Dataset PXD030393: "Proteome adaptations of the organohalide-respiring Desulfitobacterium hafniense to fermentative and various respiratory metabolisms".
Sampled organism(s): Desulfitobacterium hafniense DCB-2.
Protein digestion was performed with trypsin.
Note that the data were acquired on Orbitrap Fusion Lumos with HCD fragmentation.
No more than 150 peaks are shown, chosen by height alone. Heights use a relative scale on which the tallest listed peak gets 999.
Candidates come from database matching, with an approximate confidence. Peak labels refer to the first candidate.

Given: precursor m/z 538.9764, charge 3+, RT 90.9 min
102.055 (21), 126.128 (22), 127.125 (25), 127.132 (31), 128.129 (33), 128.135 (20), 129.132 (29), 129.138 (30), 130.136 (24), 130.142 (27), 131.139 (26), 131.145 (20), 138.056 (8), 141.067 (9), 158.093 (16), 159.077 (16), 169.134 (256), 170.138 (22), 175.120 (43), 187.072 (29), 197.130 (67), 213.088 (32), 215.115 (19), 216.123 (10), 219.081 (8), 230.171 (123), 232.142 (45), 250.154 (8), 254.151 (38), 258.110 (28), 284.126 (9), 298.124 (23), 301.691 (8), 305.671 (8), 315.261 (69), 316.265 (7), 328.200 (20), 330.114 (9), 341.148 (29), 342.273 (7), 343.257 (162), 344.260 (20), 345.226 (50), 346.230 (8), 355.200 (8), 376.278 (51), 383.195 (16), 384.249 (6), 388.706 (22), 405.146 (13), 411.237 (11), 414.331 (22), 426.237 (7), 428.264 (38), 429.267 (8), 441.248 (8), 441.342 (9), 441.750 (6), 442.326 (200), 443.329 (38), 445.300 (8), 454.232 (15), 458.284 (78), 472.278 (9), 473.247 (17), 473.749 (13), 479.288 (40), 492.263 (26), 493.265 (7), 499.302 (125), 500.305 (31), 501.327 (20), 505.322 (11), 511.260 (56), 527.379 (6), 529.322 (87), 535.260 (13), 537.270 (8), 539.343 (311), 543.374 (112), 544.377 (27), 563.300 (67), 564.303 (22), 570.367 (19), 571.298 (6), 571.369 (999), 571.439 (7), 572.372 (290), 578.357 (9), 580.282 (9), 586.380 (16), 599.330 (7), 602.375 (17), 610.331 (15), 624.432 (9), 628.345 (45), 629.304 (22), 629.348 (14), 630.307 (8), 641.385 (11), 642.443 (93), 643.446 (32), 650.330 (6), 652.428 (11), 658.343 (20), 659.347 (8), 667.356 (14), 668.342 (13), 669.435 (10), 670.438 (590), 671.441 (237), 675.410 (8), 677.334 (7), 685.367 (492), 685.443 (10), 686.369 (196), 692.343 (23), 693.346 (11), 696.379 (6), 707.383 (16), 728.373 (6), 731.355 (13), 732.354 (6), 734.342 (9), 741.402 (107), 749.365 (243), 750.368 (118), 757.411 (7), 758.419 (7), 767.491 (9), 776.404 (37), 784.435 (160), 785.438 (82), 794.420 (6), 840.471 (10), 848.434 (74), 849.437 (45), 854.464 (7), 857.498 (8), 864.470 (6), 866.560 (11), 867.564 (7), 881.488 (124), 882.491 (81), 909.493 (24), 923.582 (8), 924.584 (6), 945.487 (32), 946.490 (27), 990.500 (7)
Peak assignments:
imm E	102.055
tag reporter	126.128
tag reporter	127.125
tag reporter	127.132
tag reporter	128.129
tag reporter	128.135
tag reporter	129.132
tag reporter	129.138
tag reporter	130.136
tag reporter	130.142
tag reporter	131.139
tag reporter	131.145
y1-NH3	158.093
internal GE-CO	159.077
internal VP-CO	169.134
internal VP-CO+i	170.138
y1	175.120
internal GE	187.072
internal VP	197.130
y2-NH3	215.115
internal AM(+15.99)	219.081
whole tag	230.171
y2	232.142
internal PVG	254.151
internal GEA	258.110
a1	315.261
a1+i	316.265
y3-NH3	328.200
b1	343.257
b1+i	344.260
y3	345.226
y3+i	346.230
internal PVGE	383.195
internal GEAM(+15.99)	405.146
a2	414.331
y4-CH4SO	428.264
y4-CH4SO+i	429.267
y9-CH4SO^2	441.248
y9-CH4SO^2+i	441.750
b2	442.326
b2+i	443.329
internal PVGEA	454.232
y9^2	473.247
y9^2+i	473.749
y4	492.263
y4+i	493.265
y5-CH4SO	499.302
y5-CH4SO+i	500.305
a3	543.374
a3+i	544.377
y5	563.300
y5+i	564.303
b3	571.369
b3+i	572.372
y6-CH4SO	628.345
y6-CH4SO+i	629.348
a4	642.443
a4+i	643.446
b4-H2O	652.428
b4	670.438
b4+i	671.441
y7-CH4SO	685.367
y7-CH4SO+i	686.369
y6	692.343
y6+i	693.346
y7-H2O	731.355
y7-H2O+i	732.354
y7	749.365
y7+i	750.368
b5	767.491
y8-CH4SO	784.435
y8-CH4SO+i	785.438
y8	848.434
y8+i	849.437
b6	866.560
b6+i	867.564
y9-CH4SO	881.488
y9-CH4SO+i	882.491
b7	923.582
b7+i	924.584
y9	945.487
y9+i	946.490
Shortlist:
1) (+229.16)-IVEVPVGEAM(+15.99)IGR - 0.99
Modified residues: a TMT 6/10/11-plex tag on the N-terminus and oxidation on M10 | Formula: C68[13C]4H124N17[15N]O21S | Theoretical neutral mass: 1613.9014 Da | Precursor error: +3.7 ppm | Explained intensity: 81% | Backbone bonds with an ion: 12 of 12 | From protein: ATP synthase subunit alpha (atpA, B8FZ36) | Precursor neutral mass: 1613.907 Da